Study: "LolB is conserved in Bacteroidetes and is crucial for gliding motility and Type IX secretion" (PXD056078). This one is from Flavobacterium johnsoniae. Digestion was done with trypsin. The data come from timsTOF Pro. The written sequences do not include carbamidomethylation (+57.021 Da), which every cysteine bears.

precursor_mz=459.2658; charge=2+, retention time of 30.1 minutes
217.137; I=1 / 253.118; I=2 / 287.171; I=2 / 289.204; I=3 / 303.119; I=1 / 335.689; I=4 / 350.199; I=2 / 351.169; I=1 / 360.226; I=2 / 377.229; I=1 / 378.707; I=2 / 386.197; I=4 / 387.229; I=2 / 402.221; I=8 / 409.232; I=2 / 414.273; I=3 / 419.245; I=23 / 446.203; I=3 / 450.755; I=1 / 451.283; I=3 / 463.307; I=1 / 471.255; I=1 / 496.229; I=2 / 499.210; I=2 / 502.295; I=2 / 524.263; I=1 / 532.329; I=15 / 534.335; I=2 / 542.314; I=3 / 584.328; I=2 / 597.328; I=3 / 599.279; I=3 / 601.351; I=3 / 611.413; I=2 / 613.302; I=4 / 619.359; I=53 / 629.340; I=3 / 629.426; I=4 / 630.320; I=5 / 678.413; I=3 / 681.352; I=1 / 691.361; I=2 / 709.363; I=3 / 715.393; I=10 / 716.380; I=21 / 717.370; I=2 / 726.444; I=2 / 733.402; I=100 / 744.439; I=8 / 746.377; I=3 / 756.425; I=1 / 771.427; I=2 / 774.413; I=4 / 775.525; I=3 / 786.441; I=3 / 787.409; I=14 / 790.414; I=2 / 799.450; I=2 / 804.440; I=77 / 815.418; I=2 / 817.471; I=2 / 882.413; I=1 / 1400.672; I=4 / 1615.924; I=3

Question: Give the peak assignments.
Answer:
733.402  y6
804.440  y7
619.359  y5
419.245  y3
716.380  y6-NH3
532.329  y4
787.409  y7-NH3
715.393  y6-H2O
402.221  y3-NH3
630.320  b6
386.197  b4
613.302  b6-NH3
446.203  internal NSLM
601.351  y5-H2O
786.441  y7-H2O
450.755  prec-NH3++

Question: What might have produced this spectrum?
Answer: LANSLMLR
Confidence in the match: 0.99
Close rivals: none found

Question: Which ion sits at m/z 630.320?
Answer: At m/z 630.320: b6, corresponding to the first 6 residues (LANSLM), charge 1+.

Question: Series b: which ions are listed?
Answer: b4 and b6.

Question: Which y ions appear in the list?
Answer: y3, y4, y5, y6 and y7.

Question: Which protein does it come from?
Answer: Starch-binding associating with outer membrane (SAMN05444388_12127, A0A1M5VYZ5), residues 207 to 214 (shared; other genes: 1).